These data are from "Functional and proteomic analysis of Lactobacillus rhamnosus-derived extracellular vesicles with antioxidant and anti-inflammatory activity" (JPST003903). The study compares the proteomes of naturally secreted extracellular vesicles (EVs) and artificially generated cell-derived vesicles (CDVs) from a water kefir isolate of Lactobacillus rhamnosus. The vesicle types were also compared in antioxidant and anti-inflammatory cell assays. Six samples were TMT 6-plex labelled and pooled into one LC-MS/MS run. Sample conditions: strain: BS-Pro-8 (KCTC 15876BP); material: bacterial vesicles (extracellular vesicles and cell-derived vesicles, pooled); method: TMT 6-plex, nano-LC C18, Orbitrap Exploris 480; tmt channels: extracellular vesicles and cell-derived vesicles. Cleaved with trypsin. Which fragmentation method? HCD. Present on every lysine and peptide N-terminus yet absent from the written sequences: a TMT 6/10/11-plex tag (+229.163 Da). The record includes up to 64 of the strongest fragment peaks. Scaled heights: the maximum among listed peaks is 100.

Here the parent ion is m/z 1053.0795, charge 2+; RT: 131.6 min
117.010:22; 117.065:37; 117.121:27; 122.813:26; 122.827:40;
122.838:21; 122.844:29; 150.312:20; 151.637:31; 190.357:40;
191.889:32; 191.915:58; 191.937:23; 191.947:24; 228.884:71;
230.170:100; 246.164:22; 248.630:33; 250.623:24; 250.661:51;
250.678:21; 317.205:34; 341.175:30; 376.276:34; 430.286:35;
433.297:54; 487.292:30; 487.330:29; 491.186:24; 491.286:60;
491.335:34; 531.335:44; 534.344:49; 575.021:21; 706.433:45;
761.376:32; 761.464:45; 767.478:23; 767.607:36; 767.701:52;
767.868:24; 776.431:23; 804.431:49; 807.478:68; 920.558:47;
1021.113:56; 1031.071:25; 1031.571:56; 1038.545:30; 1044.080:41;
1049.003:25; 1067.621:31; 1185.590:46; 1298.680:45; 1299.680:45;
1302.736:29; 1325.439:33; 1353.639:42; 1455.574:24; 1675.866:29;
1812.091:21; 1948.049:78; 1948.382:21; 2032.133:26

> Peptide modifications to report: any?
None to report.

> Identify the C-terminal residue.
It is lysine (K).

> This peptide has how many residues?
Length: 16 residues.

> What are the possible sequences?
SITSGESFFITTATGK
Estimated probability: 0.99

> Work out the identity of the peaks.
whole tag (230.17) | b1 (317.21) | y1 (376.28) | b2 (430.29) | y2 (433.30) | b3 (531.34) | y3 (534.34) | y5 (706.43) | a6 (776.43) | b6 (804.43) | y6 (807.48) | y7 (920.56) | b8 (1038.55) | precursor-H2O++ (1044.08) | y8 (1067.62) | b9 (1185.59) | b10 (1298.68) | b10 M+1 (1299.68) | y14 (1675.87)

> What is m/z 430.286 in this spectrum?
The signal at m/z 430.286 is annotated b2: the first 2 residues (SI), charge 1+.